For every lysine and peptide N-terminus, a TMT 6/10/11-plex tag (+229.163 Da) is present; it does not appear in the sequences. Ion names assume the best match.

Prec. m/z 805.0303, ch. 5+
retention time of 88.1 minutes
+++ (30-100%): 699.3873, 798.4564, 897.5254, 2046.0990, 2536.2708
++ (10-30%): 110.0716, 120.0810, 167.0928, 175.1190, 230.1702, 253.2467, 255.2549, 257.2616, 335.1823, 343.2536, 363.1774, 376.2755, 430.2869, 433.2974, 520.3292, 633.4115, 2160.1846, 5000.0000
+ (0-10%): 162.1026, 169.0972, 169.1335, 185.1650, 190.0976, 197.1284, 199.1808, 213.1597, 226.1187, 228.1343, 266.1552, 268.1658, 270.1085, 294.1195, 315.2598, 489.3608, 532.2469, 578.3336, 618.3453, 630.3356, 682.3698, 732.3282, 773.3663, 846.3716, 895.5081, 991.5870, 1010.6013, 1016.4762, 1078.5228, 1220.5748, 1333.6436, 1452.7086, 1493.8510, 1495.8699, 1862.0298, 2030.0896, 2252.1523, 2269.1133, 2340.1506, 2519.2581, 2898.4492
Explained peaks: nothing assigned
Best candidate: unidentified
Observed mass: 4020.115 Da

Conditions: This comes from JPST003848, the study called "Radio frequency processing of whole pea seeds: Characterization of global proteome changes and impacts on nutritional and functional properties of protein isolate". The biological material was derived from Lathyrus oleraceus subsp. oleraceus. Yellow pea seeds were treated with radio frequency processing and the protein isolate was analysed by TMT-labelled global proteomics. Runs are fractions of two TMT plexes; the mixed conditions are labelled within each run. Recorded for this sample: material: seed protein isolate. Digestion protease: trypsin. The mass spectrometer was Q Exactive.